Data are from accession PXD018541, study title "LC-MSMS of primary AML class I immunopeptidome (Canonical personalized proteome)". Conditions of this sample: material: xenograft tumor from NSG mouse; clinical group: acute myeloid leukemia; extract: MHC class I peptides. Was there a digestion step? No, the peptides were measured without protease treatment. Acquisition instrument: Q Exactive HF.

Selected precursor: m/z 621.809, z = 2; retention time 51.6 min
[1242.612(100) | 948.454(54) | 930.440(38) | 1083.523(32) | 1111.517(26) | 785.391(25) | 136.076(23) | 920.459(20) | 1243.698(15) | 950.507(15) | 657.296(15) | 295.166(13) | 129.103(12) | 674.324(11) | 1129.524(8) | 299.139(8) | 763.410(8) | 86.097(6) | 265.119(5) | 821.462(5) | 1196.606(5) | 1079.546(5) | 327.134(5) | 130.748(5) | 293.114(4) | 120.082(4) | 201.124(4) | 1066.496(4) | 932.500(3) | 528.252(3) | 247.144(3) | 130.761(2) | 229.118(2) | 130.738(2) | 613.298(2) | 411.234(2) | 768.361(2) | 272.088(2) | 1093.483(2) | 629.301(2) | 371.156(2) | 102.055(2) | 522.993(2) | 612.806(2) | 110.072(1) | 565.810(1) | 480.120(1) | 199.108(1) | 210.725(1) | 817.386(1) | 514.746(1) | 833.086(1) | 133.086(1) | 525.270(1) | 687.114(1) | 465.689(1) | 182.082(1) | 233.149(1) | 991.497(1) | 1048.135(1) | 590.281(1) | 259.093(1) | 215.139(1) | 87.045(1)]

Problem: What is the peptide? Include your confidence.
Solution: REQNEKYYL
Confidence: very high, 99%
Alternative assignments: none

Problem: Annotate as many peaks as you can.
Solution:
mz,ion
86.097,Imm-L/I
102.055,Imm-E
136.076,Imm-Y
295.166,y2
528.252,b4
612.806,precursor-H2O++
613.298,precursor-NH3++
629.301,a5
657.296,b5
768.361,b6-NH3
785.391,b6
920.459,a7
930.440,b7-H2O
948.454,b7
1083.523,a8
1111.517,b8
1242.612,precursor

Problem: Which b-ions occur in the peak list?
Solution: b4, b5, b6, b7 and b8.